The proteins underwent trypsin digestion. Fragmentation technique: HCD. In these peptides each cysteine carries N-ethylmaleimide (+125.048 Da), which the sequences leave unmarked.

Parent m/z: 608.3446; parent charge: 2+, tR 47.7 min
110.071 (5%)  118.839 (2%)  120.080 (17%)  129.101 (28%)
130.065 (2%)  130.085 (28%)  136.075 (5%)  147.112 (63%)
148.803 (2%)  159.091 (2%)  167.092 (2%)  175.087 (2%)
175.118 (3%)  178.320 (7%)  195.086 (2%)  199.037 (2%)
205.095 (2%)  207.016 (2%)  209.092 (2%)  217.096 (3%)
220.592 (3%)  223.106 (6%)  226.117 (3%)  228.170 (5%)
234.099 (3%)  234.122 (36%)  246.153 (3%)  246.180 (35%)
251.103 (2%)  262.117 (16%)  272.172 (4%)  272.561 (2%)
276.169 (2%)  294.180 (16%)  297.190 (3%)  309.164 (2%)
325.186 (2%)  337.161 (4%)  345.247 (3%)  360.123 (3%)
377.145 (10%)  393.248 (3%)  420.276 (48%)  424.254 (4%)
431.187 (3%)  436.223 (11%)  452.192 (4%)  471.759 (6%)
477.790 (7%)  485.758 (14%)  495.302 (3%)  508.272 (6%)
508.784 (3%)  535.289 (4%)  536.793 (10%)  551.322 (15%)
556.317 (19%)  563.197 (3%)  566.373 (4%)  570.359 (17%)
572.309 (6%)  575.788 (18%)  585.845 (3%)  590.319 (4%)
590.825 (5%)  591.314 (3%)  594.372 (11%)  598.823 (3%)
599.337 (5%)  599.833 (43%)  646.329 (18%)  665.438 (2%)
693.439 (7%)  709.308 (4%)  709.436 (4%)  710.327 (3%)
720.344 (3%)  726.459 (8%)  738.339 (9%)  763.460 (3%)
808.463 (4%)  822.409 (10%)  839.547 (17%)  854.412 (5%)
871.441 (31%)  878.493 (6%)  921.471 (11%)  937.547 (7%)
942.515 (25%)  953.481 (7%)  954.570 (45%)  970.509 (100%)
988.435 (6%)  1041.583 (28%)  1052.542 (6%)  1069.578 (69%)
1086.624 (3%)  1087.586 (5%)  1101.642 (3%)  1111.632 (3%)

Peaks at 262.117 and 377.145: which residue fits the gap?
Gap: 115.028 | Match: aspartate (D) | Residue mass: 115.027

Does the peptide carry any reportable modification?
None.

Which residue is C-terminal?
Lysine, written K.

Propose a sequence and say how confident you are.
NFDLRPGAVVK
Assignment confidence: firm

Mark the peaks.
970.509 → b_9
1069.578 → b_10
147.112 → y_1
420.276 → y_8++
954.570 → y_9
599.833 → prec-NH3++
234.122 → a_2
246.180 → y_2
871.441 → b_8
130.085 → y_1-NH3
1041.583 → a_10
129.101 → y_1-H2O
942.515 → a_9
646.329 → b_5
120.080 → immonium F
570.359 → y_6
839.547 → y_8
262.117 → b_2
551.322 → y_10++
485.758 → b_9++
436.223 → b_8++
377.145 → b_3
726.459 → y_7
937.547 → y_9-NH3
477.790 → y_9++
953.481 → b_9-NH3
1052.542 → b_10-NH3
228.170 → y_2-H2O
599.337 → prec-H2O++
854.412 → b_8-NH3
535.289 → b_10++
424.254 → internal PGAVV
709.436 → y_7-NH3
1101.642 → y_10
345.247 → y_3
226.117 → internal PGA
325.186 → internal PGAV

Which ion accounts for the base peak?
The annotation at m/z 970.509 is b_9, which stands for the first 9 residues (NFDLRPGAV), charge 1+.

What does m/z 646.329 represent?
Peak at m/z 646.329, assigned b_5: the first 5 residues (NFDLR), charge 1+.